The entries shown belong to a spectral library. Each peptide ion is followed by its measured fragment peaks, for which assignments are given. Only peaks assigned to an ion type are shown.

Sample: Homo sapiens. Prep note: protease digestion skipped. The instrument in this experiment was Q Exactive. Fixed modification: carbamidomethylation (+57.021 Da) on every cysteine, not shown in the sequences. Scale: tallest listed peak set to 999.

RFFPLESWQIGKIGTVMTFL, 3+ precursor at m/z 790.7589
[120.081,999] [imm. F]
[132.102,58] [y1]
[159.091,308] [imm. W]
[186.123,61] [internal GK]
[221.127,189] [internal TF-CO]
[249.122,157] [internal TF]
[274.118,48] [internal SW]
[279.170,428] [y2]
[315.143,44] [internal WQ]
[380.216,57] [y3]
[451.244,234] [b3]
[511.256,37] [y4]
[661.379,142] [b5]
[849.462,48] [a7]
[859.444,158] [b7-H2O]
[877.453,389] [b7]
[1035.537,119] [a8]
[1045.519,77] [b8-H2O]
[1063.534,278] [b8]
[1066.594,135] [y10]
[1163.596,86] [a9]
[1173.588,40] [b9-H2O]
[1179.679,61] [y11]
[1191.591,550] [b9]
[1276.680,132] [a10]
[1304.677,514] [b10]
[1361.699,172] [b11]
[1489.792,84] [b12]
[1584.862,72] [b13-H2O]
[1602.876,223] [b13]
[1659.892,94] [b14]
[1742.931,211] [b15-H2O]
[1760.940,126] [b15]
[1832.009,63] [a16]
[1842.001,140] [b16-H2O]
[1860.013,154] [b16]
[1973.042,74] [b17-H2O]
[1991.042,96] [b17]
[2074.085,681] [b18-H2O]
[2092.093,182] [b18]
Conf.: 0.99

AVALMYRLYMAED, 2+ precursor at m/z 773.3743
[102.055,155] [imm. E]
[104.053,191] [imm. M]
[134.045,198] [y1]
[136.075,323] [imm. Y]
[143.118,825] [a2]
[157.133,106] [internal AL-CO]
[171.112,899] [b2]
[173.091,264] [internal AE-CO]
[175.089,91] [internal MA-CO]
[185.128,83] [internal AL]
[201.086,689] [internal AE]
[203.084,185] [internal MA]
[242.149,970] [b3]
[245.076,999] [y2-H2O]
[263.086,292] [y2]
[267.115,61] [internal MY-CO]
[277.154,54] [internal LY]
[295.110,81] [internal MY]
[316.113,62] [y3-H2O]
[316.168,53] [internal ALM]
[327.238,170] [a4]
[332.126,160] [internal MAE]
[334.123,218] [y3]
[355.233,241] [b4]
[366.147,59] [internal YMA]
[465.163,134] [y4]
[486.275,66] [b5]
[805.436,344] [b7]
[890.526,125] [a8]
[897.411,173] [y7]
[918.521,404] [b8]
[1053.589,387] [a9]
[1060.474,643] [y8]
[1081.583,884] [b9]
[1184.628,325] [a10]
[1191.517,758] [y9]
[1212.624,719] [b10]
[1255.668,301] [a11]
[1283.661,592] [b11]
[1304.596,350] [y10]
[1375.639,580] [y11]
Conf.: 0.99

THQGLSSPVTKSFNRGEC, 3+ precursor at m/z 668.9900
[101.070,66] [imm. Q]
[102.055,113] [imm. E]
[110.072,152] [imm. H]
[120.081,56] [imm. F]
[133.043,42] [imm. C(cam)]
[179.048,83] [y1]
[211.119,64] [a2]
[230.150,116] [internal TK]
[239.114,732] [b2]
[367.171,207] [b3]
[537.279,56] [b5]
[662.992,72] [precursor-H2O^3]
[693.330,106] [b7-H2O]
[711.343,95] [b7]
[782.319,114] [y6]
[869.357,648] [y7]
[907.468,114] [b9]
[997.446,226] [y8]
[1098.495,415] [y9]
[1294.627,401] [y11]
[1381.669,38] [y12]
[1468.688,144] [y13]
[1638.791,834] [y15]
[1748.831,318] [y16-H2O]
[1749.834,518] [y16-NH3]
[1766.855,999] [y16]
[1903.915,223] [y17]
Conf.: 0.99

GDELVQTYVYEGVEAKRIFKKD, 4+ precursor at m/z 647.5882
[101.071,49] [imm. Q]
[102.055,97] [imm. E]
[120.081,68] [imm. F]
[136.076,277] [imm. Y]
[145.060,71] [a2]
[173.055,234] [b2]
[185.164,73] [internal LV-CO]
[212.102,26] [internal QT-H2O]
[213.159,35] [internal LV]
[215.138,55] [internal EL-CO]
[228.134,104] [internal VQ]
[230.113,35] [internal QT]
[237.123,53] [internal TY-CO]
[243.133,73] [internal EL]
[262.139,69] [y2]
[265.118,63] [internal TY]
[302.097,227] [b3]
[329.181,25] [internal VQT]
[387.185,35] [a4]
[397.171,32] [b4-H2O]
[415.181,102] [b4]
[486.256,25] [a5]
[514.249,45] [b5]
[1134.663,66] [y9]
[1233.718,30] [y10]
[1290.745,335] [y11]
[1401.784,78] [y12-H2O]
[1419.789,339] [y12]
[1564.835,25] [y13-H2O]
[1582.841,999] [y13]
[1681.930,471] [y14]
[1844.987,377] [y15]
[1928.027,45] [y16-H2O]
[1946.032,699] [y16]
[2056.081,761] [y17-H2O]
[2074.092,176] [y17]
[2155.149,140] [y18-H2O]
[2173.161,32] [y18]
Conf.: 0.99